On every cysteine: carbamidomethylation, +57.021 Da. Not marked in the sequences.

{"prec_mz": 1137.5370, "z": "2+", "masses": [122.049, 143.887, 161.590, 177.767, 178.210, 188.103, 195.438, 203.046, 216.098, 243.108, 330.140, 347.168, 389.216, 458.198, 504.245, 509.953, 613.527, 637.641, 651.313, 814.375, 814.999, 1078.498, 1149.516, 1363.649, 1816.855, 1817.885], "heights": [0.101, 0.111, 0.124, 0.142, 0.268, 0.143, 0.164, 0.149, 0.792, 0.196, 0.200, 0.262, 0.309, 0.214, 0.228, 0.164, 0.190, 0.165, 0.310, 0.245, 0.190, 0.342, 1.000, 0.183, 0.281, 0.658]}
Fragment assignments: 389.216 = y4, 504.245 = y5 +D, 651.313 = y6 +F, 814.375 = y7 +Y, 1078.498 = y9 +TY, 1149.516 = y10 +A, 1363.649 = y12 +TI, 1816.855 = y16, 216.098 = b2 +NT, 330.140 = b3 +N, 458.198 = b4 +Q, 188.103 = a2, 243.108 = NQ internal
First choice: NTNQPELNTIATYYFDGQGK, 0.99
Modified residues: none; Molecular formula: C100H148N26O35; Calculated monoisotopic mass: 2273.0600 Da; Matched intensity: 62%; Cleavages seen: 10 of 19; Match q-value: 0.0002; Measured neutral mass: 2273.059 Da; Order not fixed by the main ion series: N1-T2, P5-N8, T9-I10, T12-Y13, G17-K20

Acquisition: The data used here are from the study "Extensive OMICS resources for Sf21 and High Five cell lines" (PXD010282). Species listed for the study: Spodoptera frugiperda and Trichoplusia ni. The sample: strain: High Five; material: cells; extract: tryptic peptides, high pH reversed-phase prefractionated; method: MaxQuant Andromeda peak list, HCD FTMS. enzyme=trypsin. Multiply charged fragments may be listed at their singly charged m/z, since the data were charge-deconvoluted.